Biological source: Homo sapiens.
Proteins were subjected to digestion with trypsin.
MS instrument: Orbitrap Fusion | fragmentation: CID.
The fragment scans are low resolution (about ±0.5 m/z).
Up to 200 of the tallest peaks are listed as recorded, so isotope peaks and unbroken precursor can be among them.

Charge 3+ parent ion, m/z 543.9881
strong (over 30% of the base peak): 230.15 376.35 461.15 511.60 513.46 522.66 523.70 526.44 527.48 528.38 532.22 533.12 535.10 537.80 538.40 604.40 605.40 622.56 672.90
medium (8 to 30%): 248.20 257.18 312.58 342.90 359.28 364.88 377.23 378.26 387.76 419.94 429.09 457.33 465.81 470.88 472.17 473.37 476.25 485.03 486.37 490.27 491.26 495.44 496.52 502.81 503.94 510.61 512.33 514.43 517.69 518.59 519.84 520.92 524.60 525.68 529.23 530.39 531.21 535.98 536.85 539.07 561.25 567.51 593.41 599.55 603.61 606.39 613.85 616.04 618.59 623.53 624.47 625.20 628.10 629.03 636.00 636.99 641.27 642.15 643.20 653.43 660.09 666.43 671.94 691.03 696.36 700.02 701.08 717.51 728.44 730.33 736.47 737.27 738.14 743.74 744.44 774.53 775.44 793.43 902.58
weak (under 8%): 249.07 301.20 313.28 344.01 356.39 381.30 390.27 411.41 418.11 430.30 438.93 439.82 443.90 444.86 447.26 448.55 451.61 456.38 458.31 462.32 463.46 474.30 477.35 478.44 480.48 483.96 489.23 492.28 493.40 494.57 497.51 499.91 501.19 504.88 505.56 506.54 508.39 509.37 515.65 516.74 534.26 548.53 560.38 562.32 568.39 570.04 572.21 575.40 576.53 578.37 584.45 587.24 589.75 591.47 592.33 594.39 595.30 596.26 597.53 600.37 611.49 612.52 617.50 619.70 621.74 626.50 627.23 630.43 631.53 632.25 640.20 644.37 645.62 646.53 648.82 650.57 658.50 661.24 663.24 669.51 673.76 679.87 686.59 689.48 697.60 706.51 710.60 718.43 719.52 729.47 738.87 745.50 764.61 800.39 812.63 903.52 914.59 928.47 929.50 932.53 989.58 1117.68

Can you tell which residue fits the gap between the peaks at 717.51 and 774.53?
The gap equals 57.02 and corresponds to glycine (G), which has a residue mass of 57.02.

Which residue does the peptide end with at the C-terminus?
Residue: lysine (K).

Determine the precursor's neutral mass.
By the relation M = (m/z − 1.00728) × 3, M is 1628.942 Da.

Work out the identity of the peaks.
376.35	y1 +K[TMT6plex]
513.46	y2 +H
641.27	y3 +Q
728.44	y4 +S
429.09	y5(2+) +Q
457.33	y6(2+) +G
476.25	b2 +[TMT6plex]-FV
604.40	b3 +Q
717.51	b4 +L
774.53	b5 +G
387.76	b5(2+)
902.58	b6 +Q
989.58	b7 +S
1117.68	b8 +Q
495.44	b7(2+) or y2-H2O
538.40	prec-H2O(3+)
514.43	y2 13C
718.43	b4 13C
729.47	y4 13C
903.52	b6 13C

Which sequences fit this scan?
[TMT6plex]-FVQLGQSQHK[TMT6plex]
Posterior probability: 99%
Close rivals: nothing close

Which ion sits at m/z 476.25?
m/z 476.25 is b2: the first 2 residues (FV), charge 1+.

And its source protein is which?
Polyphosphoinositide phosphatase (FIG4, Q92562), residues 821 to 830.

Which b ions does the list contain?
b2, b3, b4, b5, b6, b7 and b8.

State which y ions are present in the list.
y1, y2, y3, y4, y5 and y6.